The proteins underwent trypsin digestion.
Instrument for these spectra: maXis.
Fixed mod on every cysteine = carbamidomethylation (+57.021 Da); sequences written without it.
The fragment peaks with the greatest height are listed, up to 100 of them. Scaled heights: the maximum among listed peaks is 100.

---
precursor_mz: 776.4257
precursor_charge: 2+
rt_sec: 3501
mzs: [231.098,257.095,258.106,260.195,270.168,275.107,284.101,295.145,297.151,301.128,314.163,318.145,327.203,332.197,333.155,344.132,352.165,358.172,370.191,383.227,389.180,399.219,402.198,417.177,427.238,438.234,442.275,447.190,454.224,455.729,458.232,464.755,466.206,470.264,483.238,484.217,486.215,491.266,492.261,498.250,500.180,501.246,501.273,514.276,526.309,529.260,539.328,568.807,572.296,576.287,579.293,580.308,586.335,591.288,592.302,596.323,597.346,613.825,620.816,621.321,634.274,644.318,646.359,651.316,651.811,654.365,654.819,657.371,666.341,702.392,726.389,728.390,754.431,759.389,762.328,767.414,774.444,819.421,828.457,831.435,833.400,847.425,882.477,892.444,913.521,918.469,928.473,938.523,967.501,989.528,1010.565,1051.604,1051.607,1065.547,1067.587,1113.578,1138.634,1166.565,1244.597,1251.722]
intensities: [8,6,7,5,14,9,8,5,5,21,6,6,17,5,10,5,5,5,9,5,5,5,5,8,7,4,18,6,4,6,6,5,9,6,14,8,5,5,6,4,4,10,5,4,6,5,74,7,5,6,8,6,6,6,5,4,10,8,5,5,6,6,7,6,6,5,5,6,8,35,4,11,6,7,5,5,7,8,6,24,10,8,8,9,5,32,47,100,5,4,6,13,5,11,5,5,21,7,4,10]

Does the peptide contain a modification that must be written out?
Negative.

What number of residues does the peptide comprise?
Length: 13 residues.

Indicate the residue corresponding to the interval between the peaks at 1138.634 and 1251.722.
The distance between the peaks is 113.088, which fits the residue mass of leucine or isoleucine (L/I), 113.084.

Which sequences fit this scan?
WNLSLPIMATLHR [99%]

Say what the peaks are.
ion	m/z
b2-NH3+	284.101
b2+	301.128
b4-H2O+	483.238
b4-NH3+	484.217
b4+	501.246
y4+	526.309
b5-H2O+	596.323
y5+	597.346
y6+	728.390
precursor-H2O++	767.414
y8+	938.523
y9+	1051.607
y10+	1138.634
y11+	1251.722